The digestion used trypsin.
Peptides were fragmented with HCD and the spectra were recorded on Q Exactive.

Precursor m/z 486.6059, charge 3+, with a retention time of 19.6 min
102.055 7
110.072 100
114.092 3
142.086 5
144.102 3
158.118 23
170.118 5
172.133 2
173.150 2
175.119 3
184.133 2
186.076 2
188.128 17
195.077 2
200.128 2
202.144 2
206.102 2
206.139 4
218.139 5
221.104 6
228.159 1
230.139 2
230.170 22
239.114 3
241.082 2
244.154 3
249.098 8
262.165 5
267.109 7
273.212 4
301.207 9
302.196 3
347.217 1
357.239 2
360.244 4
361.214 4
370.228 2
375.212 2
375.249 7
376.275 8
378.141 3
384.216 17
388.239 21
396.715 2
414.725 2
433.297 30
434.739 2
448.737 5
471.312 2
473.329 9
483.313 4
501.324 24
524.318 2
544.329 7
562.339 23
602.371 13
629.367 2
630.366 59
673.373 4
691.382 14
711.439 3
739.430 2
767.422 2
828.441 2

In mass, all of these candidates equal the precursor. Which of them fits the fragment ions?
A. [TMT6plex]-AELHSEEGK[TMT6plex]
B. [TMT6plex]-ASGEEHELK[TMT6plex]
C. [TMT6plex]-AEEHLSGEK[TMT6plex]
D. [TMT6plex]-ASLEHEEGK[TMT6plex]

It is D, [TMT6plex]-ASLEHEEGK[TMT6plex]. Matched fragment ions of the b and y series: 8 for A, 3 for B, 4 for C and 13 for D.

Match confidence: 99%
Ion assignments: 110.072 H immonium; 630.366 b4; 433.297 y2; 501.324 b3; 562.339 y3; 230.170 tag ion; 388.239 b2; 384.216 b5 2+; 691.382 y4; 602.371 a4; 301.207 b1; 473.329 a3; 376.275 y1; 249.098 internal EH-H2O; 102.055 E immonium; 544.329 y3-H2O; 267.109 internal EH; 448.737 b6 2+; 673.373 y4-H2O; 483.313 b3-H2O; 273.212 a1; 360.244 a2; 239.114 internal EH-CO; 414.725 y5 2+; 375.212 b5-H2O 2+; 767.422 b5; 828.441 y5; 370.228 b2-H2O; 739.430 a5